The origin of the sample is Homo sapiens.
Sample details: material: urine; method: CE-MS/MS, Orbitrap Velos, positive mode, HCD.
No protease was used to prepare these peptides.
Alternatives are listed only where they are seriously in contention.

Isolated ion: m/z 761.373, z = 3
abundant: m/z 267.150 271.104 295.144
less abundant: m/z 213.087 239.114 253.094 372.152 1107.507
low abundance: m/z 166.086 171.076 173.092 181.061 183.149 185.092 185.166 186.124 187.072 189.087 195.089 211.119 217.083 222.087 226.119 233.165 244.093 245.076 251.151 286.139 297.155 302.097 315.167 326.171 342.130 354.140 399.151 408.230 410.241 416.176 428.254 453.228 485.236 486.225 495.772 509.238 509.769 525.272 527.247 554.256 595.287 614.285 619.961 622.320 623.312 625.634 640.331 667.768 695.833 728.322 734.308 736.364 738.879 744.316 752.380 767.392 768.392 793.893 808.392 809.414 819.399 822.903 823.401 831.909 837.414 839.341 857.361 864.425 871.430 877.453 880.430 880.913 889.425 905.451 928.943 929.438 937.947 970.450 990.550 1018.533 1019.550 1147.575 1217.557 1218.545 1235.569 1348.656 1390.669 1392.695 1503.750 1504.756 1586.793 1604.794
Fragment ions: 185.092 -> int PD-28, 186.124 -> int GK, 187.072 -> int EG, 211.119 -> int TH-28, 213.087 -> int PD, 217.083 -> int DE-28, 239.114 -> int TH, 244.093 -> int EN, 245.076 -> int DE, 251.151 -> int HL, 253.094 -> y2-18, 267.150 -> a2, 271.104 -> y2, 295.144 -> b2, 297.155 -> int EGK-18, 302.097 -> int DEG, 315.167 -> int EGK, 326.171 -> int LPD, 342.130 -> int PDE, 354.140 -> y3-18, 372.152 -> y3, 399.151 -> int PDEG, 408.230 -> b3, 428.254 -> int EGKL, 485.236 -> y4, 527.247 -> int PDEGK, 554.256 -> y9^2, 614.285 -> y5, 625.634 -> y16^3, 640.331 -> int PDEGKL, 728.322 -> y6, 738.879 -> y12^2, 767.392 -> y13^2, 822.903 -> y14-18^2, 823.401 -> y14-17^2, 831.909 -> y14^2, 857.361 -> y7, 880.913 -> y15-17^2, 889.425 -> y15^2, 928.943 -> y16-18^2, 929.438 -> y16-17^2, 937.947 -> y16^2, 970.450 -> y8, 1107.507 -> y9, 1217.557 -> y10-18, 1218.545 -> y10-17, 1235.569 -> y10, 1348.656 -> y11
Proposed peptides:
#1 FFLPDEGKLQHLENELTHD: high, 99%
Theoretical neutral mass: 2281.1015 Da
Bonds covered: 16 of 18
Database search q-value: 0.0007
Protein: Alpha-1-antitrypsin (SERPINA1, P01009)
Position in protein: 276-294
Species: Homo sapiens
Observed mass: 2281.097 Da
Order taken from the database: H18-D19